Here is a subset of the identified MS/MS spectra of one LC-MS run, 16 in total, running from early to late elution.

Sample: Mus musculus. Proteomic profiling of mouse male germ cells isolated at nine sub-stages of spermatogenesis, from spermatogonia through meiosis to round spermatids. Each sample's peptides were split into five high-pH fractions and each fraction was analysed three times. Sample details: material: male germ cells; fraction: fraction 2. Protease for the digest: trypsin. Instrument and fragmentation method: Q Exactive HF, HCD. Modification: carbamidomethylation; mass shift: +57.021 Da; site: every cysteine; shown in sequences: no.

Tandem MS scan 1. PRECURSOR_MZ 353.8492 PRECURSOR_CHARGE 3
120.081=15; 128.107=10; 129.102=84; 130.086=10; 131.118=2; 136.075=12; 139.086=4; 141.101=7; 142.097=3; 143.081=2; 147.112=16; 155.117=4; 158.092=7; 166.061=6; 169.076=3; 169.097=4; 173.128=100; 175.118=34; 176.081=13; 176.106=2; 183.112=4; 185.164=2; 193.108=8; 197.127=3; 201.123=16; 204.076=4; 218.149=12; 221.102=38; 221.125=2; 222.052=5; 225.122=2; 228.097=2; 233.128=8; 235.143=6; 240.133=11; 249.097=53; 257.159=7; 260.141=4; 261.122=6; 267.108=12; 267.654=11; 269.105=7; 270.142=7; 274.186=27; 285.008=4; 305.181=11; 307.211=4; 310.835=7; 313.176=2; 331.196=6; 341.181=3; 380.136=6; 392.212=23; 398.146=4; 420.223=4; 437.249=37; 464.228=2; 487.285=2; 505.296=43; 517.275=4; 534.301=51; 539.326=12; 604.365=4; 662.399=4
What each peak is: 175.12 -> y(1) | 274.19 -> y(2) | 437.25 -> y(3) | 534.30 -> y(4) | 267.65 -> y(4)(2+) | 662.40 -> y(5) | 310.84 -> y(7)(3+) | 267.11 -> b(2) | 398.15 -> b(3) | 158.09 -> y(1)-NH3 | 257.16 -> y(2)-NH3 | 420.22 -> y(3)-NH3 | 517.28 -> y(4)-NH3 | 249.10 -> b(2)-H2O | 380.14 -> b(3)-H2O | 136.08 -> Imm-Y
Leading candidate: EHMKPYVR [99%]

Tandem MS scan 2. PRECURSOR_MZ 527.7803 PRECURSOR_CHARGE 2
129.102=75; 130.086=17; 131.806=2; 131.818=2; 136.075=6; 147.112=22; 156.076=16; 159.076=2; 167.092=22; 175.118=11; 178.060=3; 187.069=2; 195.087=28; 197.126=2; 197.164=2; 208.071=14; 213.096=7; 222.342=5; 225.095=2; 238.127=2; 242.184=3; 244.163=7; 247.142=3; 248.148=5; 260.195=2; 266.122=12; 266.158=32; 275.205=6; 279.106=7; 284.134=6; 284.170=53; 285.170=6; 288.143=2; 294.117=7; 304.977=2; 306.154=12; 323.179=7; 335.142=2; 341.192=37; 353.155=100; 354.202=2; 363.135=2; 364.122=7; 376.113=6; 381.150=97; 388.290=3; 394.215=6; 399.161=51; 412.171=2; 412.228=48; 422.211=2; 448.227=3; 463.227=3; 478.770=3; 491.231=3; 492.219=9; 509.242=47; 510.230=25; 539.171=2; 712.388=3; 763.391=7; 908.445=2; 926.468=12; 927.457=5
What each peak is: 147.11 -> y(1) | 275.21 -> y(2) | 388.29 -> y(3) | 763.39 -> y(6) | 926.47 -> y(7) | 908.45 -> b(7) | 129.10 -> y(1)-H2O | 130.09 -> y(1)-NH3 | 136.08 -> Imm-Y
Leading candidate: KYMEDLKK [90%]

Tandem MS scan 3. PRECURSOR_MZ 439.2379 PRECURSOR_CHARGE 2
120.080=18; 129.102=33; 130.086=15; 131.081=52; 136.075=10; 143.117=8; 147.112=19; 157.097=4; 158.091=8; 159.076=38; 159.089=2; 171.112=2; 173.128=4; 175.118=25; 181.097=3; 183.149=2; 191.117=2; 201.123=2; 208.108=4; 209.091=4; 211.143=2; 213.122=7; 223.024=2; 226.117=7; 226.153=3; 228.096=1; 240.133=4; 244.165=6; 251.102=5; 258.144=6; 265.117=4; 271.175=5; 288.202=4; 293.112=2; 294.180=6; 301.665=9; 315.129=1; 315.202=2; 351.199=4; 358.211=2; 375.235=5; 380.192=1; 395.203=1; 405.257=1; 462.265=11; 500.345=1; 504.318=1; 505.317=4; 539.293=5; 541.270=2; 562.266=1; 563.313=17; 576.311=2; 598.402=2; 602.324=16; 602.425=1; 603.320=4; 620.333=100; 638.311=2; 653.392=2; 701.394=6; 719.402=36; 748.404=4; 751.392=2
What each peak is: 175.12 -> y(1) | 288.20 -> y(2) | 375.24 -> y(3) | 462.27 -> y(4) | 563.31 -> y(5) | 620.33 -> y(6) | 719.40 -> y(7) | 159.08 -> b(2) | 258.14 -> b(3) | 158.09 -> y(1)-NH3 | 271.18 -> y(2)-NH3 | 358.21 -> y(3)-NH3 | 602.32 -> y(6)-H2O | 301.67 -> y(6)-H2O(2+) | 701.39 -> y(7)-H2O | 351.20 -> y(7)-H2O(2+) | 240.13 -> b(3)-H2O | 131.08 -> a(2) | 129.10 -> internal VG-CO | 143.12 -> internal AV-CO | 157.10 -> internal VG | 171.11 -> internal AV | 173.13 -> internal SL-CO | 201.12 -> internal SL
Leading candidate: SAVGTSSLR [99%]

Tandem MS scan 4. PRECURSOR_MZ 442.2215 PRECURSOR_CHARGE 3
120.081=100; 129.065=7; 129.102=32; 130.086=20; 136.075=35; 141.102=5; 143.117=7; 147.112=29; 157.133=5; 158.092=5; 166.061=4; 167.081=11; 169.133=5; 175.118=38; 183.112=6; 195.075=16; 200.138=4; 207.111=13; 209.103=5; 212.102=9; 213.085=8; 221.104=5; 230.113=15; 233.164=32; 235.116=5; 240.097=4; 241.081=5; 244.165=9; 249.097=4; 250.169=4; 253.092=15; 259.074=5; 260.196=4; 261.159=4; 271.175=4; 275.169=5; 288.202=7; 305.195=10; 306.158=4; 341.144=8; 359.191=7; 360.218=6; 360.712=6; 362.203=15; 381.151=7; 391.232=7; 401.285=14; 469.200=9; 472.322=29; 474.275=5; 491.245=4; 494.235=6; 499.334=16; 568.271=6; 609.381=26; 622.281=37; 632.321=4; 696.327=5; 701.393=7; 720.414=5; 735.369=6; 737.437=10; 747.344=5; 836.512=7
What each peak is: 175.12 -> y(1) | 499.33 -> y(4) | 250.17 -> y(4)(2+) | 701.39 -> y(6) | 158.09 -> y(1)-NH3 | 207.11 -> a(2) | 136.08 -> Imm-Y
Leading candidate: AYEM[Oxidation]LSDPVKR [85%] or none of these [15%]
Probable co-eluting peptide: QETQVQHALLR (3+), giving 288.20 -> y(2) | 401.29 -> y(3) | 472.32 -> y(4) | 609.38 -> y(5) | 737.44 -> y(6) | 836.51 -> y(7)

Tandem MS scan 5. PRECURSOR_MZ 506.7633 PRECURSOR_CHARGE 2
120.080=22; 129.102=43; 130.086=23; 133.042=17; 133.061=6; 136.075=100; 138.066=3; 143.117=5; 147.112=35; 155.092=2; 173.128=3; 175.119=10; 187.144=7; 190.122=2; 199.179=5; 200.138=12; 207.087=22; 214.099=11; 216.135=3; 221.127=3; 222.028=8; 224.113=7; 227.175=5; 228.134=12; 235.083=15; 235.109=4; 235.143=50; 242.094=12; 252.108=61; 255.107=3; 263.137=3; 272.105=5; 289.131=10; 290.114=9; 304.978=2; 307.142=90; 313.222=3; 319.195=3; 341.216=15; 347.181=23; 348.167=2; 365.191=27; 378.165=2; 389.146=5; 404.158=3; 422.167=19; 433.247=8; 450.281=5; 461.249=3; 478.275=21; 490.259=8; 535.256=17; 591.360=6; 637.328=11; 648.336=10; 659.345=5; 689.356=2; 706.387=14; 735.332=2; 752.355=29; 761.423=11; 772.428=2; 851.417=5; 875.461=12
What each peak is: 147.11 -> y(1) | 307.14 -> y(2) | 422.17 -> y(3) | 535.26 -> y(4) | 648.34 -> y(5) | 761.42 -> y(6) | 875.46 -> y(7) | 252.11 -> b(2) | 365.19 -> b(3) | 478.28 -> b(4) | 591.36 -> b(5) | 706.39 -> b(6) | 129.10 -> y(1)-H2O | 130.09 -> y(1)-NH3 | 289.13 -> y(2)-H2O | 290.11 -> y(2)-NH3 | 404.16 -> y(3)-H2O | 235.08 -> b(2)-NH3 | 347.18 -> b(3)-H2O | 348.17 -> b(3)-NH3 | 461.25 -> b(4)-NH3 | 689.36 -> b(6)-NH3 | 224.11 -> a(2) | 450.28 -> a(4) | 199.18 -> internal LL-CO | 200.14 -> internal NL-CO | 227.18 -> internal LL | 228.13 -> internal NL | 341.22 -> internal NLL | 389.15 -> internal LDC | 133.04 -> Imm-C(cam)
Leading candidate: HNLLLDCK [99%]
Probable co-eluting peptide: YVDFGNTAK (2+), giving 263.14 -> b(2) | 319.20 -> y(3) | 378.17 -> b(3) | 490.26 -> y(5) | 637.33 -> y(6) | 752.36 -> y(7) | 851.42 -> y(8)

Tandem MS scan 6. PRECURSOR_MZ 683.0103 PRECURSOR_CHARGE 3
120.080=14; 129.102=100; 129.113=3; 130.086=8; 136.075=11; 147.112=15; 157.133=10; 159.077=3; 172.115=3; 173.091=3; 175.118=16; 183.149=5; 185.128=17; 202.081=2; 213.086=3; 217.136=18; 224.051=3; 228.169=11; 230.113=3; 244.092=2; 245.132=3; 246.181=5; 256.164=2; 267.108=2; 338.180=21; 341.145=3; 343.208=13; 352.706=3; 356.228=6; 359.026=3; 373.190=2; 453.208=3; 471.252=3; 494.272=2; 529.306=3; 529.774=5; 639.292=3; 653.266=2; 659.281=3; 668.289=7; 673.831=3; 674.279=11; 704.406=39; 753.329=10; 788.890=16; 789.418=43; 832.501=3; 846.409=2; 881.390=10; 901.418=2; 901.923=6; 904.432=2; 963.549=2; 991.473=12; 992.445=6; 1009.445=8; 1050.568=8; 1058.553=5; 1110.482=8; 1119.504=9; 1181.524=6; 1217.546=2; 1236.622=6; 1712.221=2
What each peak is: 175.12 -> y(1) | 494.27 -> y(4) | 704.41 -> y(6) | 352.71 -> y(6)(2+) | 832.50 -> y(7) | 963.55 -> y(8) | 1050.57 -> y(9) | 1236.62 -> y(11) | 788.89 -> y(14)(2+) | 846.41 -> y(15)(2+) | 228.17 -> b(2) | 356.23 -> b(3) | 471.25 -> b(4) | 901.42 -> y(16)-H2O(2+) | 901.92 -> y(16)-NH3(2+) | 341.15 -> internal QDP | 120.08 -> Imm-F | 129.11 -> Imm-R
Leading candidate: VKQDPDQGESMKPLTFAR [99%]
Probable co-eluting peptide: LAATQQNWDYR (2+), giving 185.13 -> b(2) | 256.16 -> b(3) | 338.18 -> y(2) | 453.21 -> y(3) | 753.33 -> y(5) | 881.39 -> y(6) | 1009.45 -> y(7) | 1181.52 -> y(9)

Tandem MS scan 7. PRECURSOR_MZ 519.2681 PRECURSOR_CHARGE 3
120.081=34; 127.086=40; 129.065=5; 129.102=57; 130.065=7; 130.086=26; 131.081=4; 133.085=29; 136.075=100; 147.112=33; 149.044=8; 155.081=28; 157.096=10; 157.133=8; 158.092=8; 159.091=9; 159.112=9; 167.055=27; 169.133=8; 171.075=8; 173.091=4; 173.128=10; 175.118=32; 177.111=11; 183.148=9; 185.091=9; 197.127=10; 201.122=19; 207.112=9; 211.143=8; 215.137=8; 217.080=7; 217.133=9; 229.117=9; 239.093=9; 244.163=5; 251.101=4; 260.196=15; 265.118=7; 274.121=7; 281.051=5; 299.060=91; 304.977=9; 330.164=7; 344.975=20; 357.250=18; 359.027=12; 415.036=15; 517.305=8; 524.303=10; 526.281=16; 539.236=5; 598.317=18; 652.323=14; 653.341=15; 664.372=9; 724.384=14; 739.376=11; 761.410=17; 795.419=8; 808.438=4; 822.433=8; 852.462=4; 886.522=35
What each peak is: 147.11 -> y(1) | 260.20 -> y(2) | 524.30 -> y(4) | 653.34 -> y(5) | 724.38 -> y(6) | 795.42 -> y(7) | 598.32 -> b(6) | 129.10 -> y(1)-H2O | 130.09 -> y(1)-NH3 | 136.08 -> Imm-Y
Leading candidate: KLDSPGYAAETYLK [99%]

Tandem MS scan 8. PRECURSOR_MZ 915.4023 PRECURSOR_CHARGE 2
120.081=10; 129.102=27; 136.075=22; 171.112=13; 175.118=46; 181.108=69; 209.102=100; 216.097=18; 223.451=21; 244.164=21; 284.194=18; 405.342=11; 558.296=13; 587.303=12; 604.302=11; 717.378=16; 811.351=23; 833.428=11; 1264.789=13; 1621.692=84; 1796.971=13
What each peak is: 175.12 -> y(1) | 604.30 -> y(5) | 717.38 -> y(6) | 1621.69 -> y(14) | 811.35 -> y(14)(2+) | 209.10 -> b(2) | 181.11 -> a(2)
Leading candidate: HAPMGTCWGDISENVR [90%]

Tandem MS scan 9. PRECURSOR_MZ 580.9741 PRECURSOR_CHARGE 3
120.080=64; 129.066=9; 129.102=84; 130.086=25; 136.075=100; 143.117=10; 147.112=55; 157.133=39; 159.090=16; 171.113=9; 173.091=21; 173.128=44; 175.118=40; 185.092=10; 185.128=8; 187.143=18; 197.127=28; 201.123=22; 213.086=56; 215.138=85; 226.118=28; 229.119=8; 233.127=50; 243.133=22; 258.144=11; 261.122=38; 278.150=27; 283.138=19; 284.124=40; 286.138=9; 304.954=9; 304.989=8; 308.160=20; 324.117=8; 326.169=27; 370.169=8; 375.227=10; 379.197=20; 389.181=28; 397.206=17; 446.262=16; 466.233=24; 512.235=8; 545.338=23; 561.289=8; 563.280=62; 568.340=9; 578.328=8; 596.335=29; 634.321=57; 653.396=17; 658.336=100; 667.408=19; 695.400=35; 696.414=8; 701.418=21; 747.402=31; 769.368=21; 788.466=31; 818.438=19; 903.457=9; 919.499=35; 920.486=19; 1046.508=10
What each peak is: 147.11 -> y(1) | 375.23 -> y(3) | 446.26 -> y(4) | 561.29 -> y(5) | 658.34 -> y(6) | 1046.51 -> y(9) | 596.34 -> b(6) | 695.40 -> b(7) | 129.10 -> y(1)-H2O | 130.09 -> y(1)-NH3 | 258.14 -> y(2)-H2O | 769.37 -> y(7)-NH3 | 379.20 -> b(4)-NH3 | 466.23 -> b(5)-NH3 | 578.33 -> b(6)-H2O | 568.34 -> a(6) | 667.41 -> a(7) | 283.14 -> internal PQG | 284.12 -> internal PDA | 286.14 -> internal DAV | 370.17 -> internal PQGS | 389.18 -> internal PYQ | 512.24 -> internal PDAVE | 136.08 -> Imm-Y
Leading candidate: LPQGSLVPYQPDAVEK [90%]

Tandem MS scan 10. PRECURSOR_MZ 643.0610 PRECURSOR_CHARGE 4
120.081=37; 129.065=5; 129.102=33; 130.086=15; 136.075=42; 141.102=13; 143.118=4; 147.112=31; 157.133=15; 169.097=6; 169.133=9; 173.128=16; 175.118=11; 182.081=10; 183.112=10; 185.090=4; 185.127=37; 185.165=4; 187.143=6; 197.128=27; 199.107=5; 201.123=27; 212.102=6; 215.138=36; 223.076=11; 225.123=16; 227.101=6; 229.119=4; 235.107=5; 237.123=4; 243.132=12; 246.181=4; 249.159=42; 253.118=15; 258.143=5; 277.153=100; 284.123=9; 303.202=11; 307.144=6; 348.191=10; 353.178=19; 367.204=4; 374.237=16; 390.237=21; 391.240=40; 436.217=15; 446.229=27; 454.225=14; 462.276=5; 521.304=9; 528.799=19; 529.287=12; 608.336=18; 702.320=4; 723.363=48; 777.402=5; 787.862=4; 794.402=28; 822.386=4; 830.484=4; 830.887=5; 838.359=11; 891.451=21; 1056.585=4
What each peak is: 147.11 -> y(1) | 246.18 -> y(2) | 303.20 -> y(3) | 374.24 -> y(4) | 521.30 -> y(5) | 608.34 -> y(6) | 723.36 -> y(7) | 794.40 -> y(8) | 891.45 -> y(9) | 446.23 -> y(9)(2+) | 243.13 -> b(2) | 129.10 -> y(1)-H2O | 130.09 -> y(1)-NH3 | 225.12 -> b(2)-H2O | 353.18 -> b(3)-H2O | 454.23 -> b(4)-H2O | 702.32 -> b(12)-H2O(2+) | 787.86 -> b(14)-NH3(2+) | 830.89 -> b(15)-H2O(2+) | 215.14 -> a(2) | 258.14 -> internal LGS | 284.12 -> internal PAD | 120.08 -> Imm-F
Leading candidate: ELQTVSEHIHSCLGSPADSFAGVK [90%]

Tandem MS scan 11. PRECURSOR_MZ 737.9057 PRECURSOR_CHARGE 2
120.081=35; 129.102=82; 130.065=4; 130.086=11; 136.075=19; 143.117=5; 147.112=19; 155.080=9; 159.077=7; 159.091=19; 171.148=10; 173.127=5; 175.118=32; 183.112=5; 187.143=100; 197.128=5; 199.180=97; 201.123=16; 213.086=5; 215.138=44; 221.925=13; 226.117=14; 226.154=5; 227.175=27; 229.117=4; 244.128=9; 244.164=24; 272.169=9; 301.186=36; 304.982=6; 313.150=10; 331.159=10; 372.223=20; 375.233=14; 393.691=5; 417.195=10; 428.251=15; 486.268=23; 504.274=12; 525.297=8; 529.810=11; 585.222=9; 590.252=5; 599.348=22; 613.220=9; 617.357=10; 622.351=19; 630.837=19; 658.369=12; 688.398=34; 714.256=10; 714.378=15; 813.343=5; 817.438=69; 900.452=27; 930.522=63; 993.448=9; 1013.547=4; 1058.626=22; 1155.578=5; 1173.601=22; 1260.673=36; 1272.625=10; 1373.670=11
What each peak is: 175.12 -> y(1) | 375.23 -> y(3) | 504.27 -> y(4) | 617.36 -> y(5) | 688.40 -> y(6) | 817.44 -> y(7) | 930.52 -> y(8) | 1058.63 -> y(9) | 529.81 -> y(9)(2+) | 1260.67 -> y(11) | 630.84 -> y(11)(2+) | 215.14 -> b(2) | 417.20 -> b(4) | 658.37 -> b(6) | 486.27 -> b(9)(2+) | 599.35 -> y(5)-H2O | 197.13 -> b(2)-H2O | 187.14 -> a(2) | 173.13 -> internal LS-CO | 183.11 -> internal LS-H2O | 201.12 -> internal LS | 244.13 -> internal DK | 313.15 -> internal SDK-H2O | 331.16 -> internal SDK
Leading candidate: TLSDKLEALESLR [99%]

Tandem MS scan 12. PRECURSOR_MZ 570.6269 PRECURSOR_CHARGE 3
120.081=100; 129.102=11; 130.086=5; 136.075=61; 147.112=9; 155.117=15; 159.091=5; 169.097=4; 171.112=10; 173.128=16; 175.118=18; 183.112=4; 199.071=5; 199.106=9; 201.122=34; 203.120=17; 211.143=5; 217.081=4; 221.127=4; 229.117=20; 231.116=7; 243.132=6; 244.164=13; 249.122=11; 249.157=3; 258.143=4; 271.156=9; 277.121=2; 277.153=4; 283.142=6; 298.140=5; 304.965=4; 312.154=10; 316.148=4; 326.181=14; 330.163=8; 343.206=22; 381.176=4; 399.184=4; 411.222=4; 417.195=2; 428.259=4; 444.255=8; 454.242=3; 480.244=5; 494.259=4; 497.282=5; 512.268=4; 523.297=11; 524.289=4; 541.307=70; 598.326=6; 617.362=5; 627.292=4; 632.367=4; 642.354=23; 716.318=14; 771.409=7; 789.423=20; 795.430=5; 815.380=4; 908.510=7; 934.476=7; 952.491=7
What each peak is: 175.12 -> y(1) | 343.21 -> y(3) | 444.26 -> y(4) | 541.31 -> y(5) | 271.16 -> y(5)(2+) | 642.35 -> y(6) | 789.42 -> y(7) | 952.49 -> y(8) | 229.12 -> b(2) | 316.15 -> b(3) | 326.18 -> y(3)-NH3 | 523.30 -> y(5)-H2O | 771.41 -> y(7)-H2O | 934.48 -> y(8)-H2O | 298.14 -> b(3)-H2O | 411.22 -> b(4)-H2O | 627.29 -> b(6)-H2O | 201.12 -> a(2) | 169.10 -> internal PA | 171.11 -> internal TP-CO | 199.07 -> internal ES-H2O | 199.11 -> internal TP | 217.08 -> internal ES | 221.13 -> internal FT-CO | 243.13 -> internal LE | 249.12 -> internal FT | 249.16 -> internal LY-CO | 277.15 -> internal LY | 312.15 -> internal ESL-H2O | 330.16 -> internal ESL | 417.20 -> internal SLES | 120.08 -> Imm-F | 136.08 -> Imm-Y
Leading candidate: VESLESLYFTPTPAR [99%]

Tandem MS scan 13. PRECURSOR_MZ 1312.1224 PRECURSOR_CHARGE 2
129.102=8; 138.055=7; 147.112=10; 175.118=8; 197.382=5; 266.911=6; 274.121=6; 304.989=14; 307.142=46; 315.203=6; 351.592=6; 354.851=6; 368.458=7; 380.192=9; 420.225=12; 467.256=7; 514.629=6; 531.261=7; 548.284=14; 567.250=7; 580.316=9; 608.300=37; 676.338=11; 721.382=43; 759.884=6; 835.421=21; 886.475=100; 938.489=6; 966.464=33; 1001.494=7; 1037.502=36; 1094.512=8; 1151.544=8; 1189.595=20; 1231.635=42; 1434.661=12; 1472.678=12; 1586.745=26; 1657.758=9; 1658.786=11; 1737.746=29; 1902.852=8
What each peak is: 147.11 -> y(1) | 307.14 -> y(2) | 420.23 -> y(3) | 548.28 -> y(4) | 676.34 -> y(5) | 886.48 -> y(7) | 1001.49 -> y(8) | 1189.60 -> y(10) | 1472.68 -> y(13) | 1586.75 -> y(15) | 1657.76 -> y(16) | 1902.85 -> y(18) | 608.30 -> b(5) | 721.38 -> b(6) | 835.42 -> b(7) | 966.46 -> b(8) | 1037.50 -> b(9) | 1094.51 -> b(10) | 1151.54 -> b(11) | 1434.66 -> b(14) | 1737.75 -> b(17) | 129.10 -> y(1)-H2O | 531.26 -> y(4)-NH3 | 274.12 -> internal IC | 380.19 -> internal IEH | 467.26 -> internal PLQQ
Leading candidate: DIIEHLNMAGGPADTSDPLQQICK [99%]

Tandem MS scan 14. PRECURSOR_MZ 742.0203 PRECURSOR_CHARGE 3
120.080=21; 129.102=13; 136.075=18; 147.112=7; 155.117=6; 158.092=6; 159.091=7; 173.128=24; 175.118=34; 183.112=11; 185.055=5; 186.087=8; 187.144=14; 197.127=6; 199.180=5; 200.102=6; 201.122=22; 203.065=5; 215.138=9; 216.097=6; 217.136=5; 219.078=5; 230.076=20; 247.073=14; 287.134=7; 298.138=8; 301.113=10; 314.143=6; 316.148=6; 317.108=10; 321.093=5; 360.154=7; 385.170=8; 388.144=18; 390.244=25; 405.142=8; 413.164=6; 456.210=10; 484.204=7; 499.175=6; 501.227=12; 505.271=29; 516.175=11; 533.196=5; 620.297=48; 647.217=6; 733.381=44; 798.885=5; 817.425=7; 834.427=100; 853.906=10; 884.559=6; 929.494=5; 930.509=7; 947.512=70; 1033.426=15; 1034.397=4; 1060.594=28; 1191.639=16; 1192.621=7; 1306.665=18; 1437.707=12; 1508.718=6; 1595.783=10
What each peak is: 175.12 -> y(1) | 390.24 -> y(3) | 505.27 -> y(4) | 620.30 -> y(5) | 733.38 -> y(6) | 834.43 -> y(7) | 947.51 -> y(8) | 1060.59 -> y(9) | 1191.64 -> y(10) | 1306.67 -> y(11) | 1437.71 -> y(12) | 1595.78 -> y(14) | 201.12 -> b(2) | 316.15 -> b(3) | 501.23 -> b(5) | 1033.43 -> b(10) | 158.09 -> y(1)-NH3 | 929.49 -> y(8)-H2O | 853.91 -> y(15)-NH3(2+) | 183.11 -> b(2)-H2O | 298.14 -> b(3)-H2O | 413.16 -> b(4)-NH3 | 484.20 -> b(5)-NH3 | 173.13 -> a(2) | 185.06 -> internal SD-H2O | 186.09 -> internal NA | 187.14 -> internal LT-CO | 197.13 -> internal LT-H2O | 200.10 -> internal AQ | 203.07 -> internal SD | 215.14 -> internal LT | 216.10 -> internal QS | 219.08 -> internal MD-CO | 230.08 -> internal DN | 247.07 -> internal MD | 287.13 -> internal AQS | 301.11 -> internal DNA | 314.14 -> internal NAQ | 317.11 -> internal SDN | 360.15 -> internal DML | 388.14 -> internal SDNA | 405.14 -> internal SAMD
Leading candidate: LSDNAQSAMDMLLTIDDSKR [99%]

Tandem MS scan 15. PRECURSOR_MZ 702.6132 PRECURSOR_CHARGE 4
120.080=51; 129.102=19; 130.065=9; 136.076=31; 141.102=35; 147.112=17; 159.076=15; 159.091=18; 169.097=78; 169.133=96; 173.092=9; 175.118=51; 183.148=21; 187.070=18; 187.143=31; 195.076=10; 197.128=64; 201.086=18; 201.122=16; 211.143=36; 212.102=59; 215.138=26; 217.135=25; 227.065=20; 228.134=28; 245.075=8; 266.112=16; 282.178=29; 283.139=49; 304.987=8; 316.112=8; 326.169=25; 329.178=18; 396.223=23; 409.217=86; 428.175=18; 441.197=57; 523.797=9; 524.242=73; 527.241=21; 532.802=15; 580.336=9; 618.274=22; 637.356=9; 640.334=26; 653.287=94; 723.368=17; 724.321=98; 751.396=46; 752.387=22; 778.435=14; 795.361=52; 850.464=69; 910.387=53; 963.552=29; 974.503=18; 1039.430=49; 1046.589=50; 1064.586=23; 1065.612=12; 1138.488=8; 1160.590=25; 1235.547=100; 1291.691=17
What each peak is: 175.12 -> y(1) | 409.22 -> y(3) | 524.24 -> y(4) | 653.29 -> y(5) | 724.32 -> y(6) | 795.36 -> y(7) | 910.39 -> y(8) | 1039.43 -> y(9) | 1138.49 -> y(10) | 1235.55 -> y(11) | 618.27 -> y(11)(2+) | 211.14 -> b(2) | 751.40 -> b(7) | 850.46 -> b(8) | 963.55 -> b(9) | 1064.59 -> b(10) | 1046.59 -> b(10)-H2O | 183.15 -> a(2) | 141.10 -> internal PA-CO | 159.08 -> internal DA-CO | 169.10 -> internal PA | 169.13 -> internal PV-CO | 173.09 -> internal AE-CO | 187.07 -> internal DA | 187.14 -> internal LT-CO | 197.13 -> internal PV | 201.09 -> internal AE | 212.10 -> internal NP | 215.14 -> internal LT | 227.07 -> internal ED-H2O | 228.13 -> internal QV | 245.08 -> internal ED | 282.18 -> internal PAL | 283.14 -> internal NPA | 316.11 -> internal EDA | 326.17 -> internal IPD | 329.18 -> internal TIN | 396.22 -> internal INPA | 428.18 -> internal PDSQ | 441.20 -> internal PVED | 527.24 -> internal PDSQV | 136.08 -> Imm-Y
Leading candidate: LPIPDSQVLTINPALPVEDAAEDYAR [99%]

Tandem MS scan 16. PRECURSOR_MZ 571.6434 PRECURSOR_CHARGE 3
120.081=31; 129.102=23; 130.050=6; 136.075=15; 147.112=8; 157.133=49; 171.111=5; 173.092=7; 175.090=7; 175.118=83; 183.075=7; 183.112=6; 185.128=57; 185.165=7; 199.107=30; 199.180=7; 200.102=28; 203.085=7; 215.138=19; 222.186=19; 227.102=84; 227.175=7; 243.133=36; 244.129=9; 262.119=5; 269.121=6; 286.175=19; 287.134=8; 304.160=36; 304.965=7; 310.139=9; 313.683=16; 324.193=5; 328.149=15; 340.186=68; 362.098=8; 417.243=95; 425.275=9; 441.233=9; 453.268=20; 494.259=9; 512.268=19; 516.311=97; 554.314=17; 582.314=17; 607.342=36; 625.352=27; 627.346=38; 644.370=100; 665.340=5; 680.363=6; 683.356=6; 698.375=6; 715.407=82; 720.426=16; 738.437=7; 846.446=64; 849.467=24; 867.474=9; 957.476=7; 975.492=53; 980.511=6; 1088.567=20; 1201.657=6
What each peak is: 175.12 -> y(1) | 304.16 -> y(2) | 417.24 -> y(3) | 516.31 -> y(4) | 644.37 -> y(5) | 715.41 -> y(6) | 846.45 -> y(7) | 975.49 -> y(8) | 1088.57 -> y(9) | 1201.66 -> y(10) | 185.13 -> b(2) | 286.18 -> b(3) | 512.27 -> b(5) | 625.35 -> b(6) | 738.44 -> b(7) | 867.47 -> b(8) | 287.13 -> y(2)-NH3 | 627.35 -> y(5)-NH3 | 313.68 -> y(5)-H2O(2+) | 698.38 -> y(6)-NH3 | 957.48 -> y(8)-H2O | 494.26 -> b(5)-H2O | 607.34 -> b(6)-H2O | 720.43 -> b(7)-H2O | 849.47 -> b(8)-H2O | 980.51 -> b(9)-H2O | 157.13 -> a(2) | 171.11 -> internal TP-CO | 173.09 -> internal AT | 175.09 -> internal MA-CO | 199.11 -> internal TP | 199.18 -> internal LL-CO | 200.10 -> internal AQ | 203.09 -> internal MA | 215.14 -> internal EL-CO | 227.10 -> internal PE | 227.18 -> internal LL | 243.13 -> internal EL | 310.14 -> internal TPE-H2O | 328.15 -> internal TPE | 340.19 -> internal PEL | 441.23 -> internal TPEL | 453.27 -> internal PELL | 582.31 -> internal PELLE
Leading candidate: LATPELLEMAQVLER [99%]